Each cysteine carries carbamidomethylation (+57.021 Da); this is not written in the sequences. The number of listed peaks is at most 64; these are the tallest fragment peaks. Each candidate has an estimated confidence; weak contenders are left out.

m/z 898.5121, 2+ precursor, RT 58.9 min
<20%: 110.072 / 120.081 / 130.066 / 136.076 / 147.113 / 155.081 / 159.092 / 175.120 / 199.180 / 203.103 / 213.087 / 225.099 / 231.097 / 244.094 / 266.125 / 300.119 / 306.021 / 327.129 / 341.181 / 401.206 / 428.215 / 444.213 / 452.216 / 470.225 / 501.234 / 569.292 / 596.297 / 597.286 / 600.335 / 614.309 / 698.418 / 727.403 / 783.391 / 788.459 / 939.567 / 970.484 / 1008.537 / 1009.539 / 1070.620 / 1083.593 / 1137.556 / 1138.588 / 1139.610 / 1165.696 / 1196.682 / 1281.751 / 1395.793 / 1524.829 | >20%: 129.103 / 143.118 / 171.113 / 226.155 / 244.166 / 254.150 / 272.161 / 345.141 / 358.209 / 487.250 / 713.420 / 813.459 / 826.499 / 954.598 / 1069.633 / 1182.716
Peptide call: GITENVLDKILIENPK
Confidence in the match: high
Other contenders: none found
PTMs: none
Elemental formula: C80H138N20O26
Precursor mass error: +0.3 ppm
Matched intensity: 74%
Bonds covered: 13 of 15
Source protein: N-acetyltaurine hydrolase (PTER, Q96BW5)
Position in protein: 328-343
Species: Homo sapiens
Neutral mass: 1795.010 Da
Fragment ions:
  129.103 y1-H2O
  143.118 a2
  147.113 y1
  171.113 b2
  203.103 internal TE-CO
  213.087 internal TE-H2O
  226.155 y2-H2O
  231.097 internal TE
  244.094 internal EN
  244.166 y2
  254.150 b3-H2O
  272.161 b3
  327.129 internal TEN-H2O
  341.181 y3-NH3
  345.141 internal TEN
  358.209 y3
  401.206 b4
  470.225 y4-NH3
  487.250 y4
  596.297 b6-H2O
  597.286 b6-NH3
  600.335 y5
  614.309 b6
  698.418 y12++
  713.420 y6
  727.403 b7
  813.459 y14++
  826.499 y7
  954.598 y8
  1069.633 y9
  1083.593 b10
  1165.696 y10-NH3
  1182.716 y10
  1196.682 b11
  1395.793 y12

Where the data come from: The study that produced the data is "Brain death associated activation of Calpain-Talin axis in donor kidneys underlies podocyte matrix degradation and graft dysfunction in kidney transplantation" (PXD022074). The origin of the sample is Homo sapiens. Experimental condition: run type: fraction series; material: kidney cortex biopsy, pooled; fraction: gel slice 16. For digestion, trypsin was used. The peptides were measured on Q Exactive HF.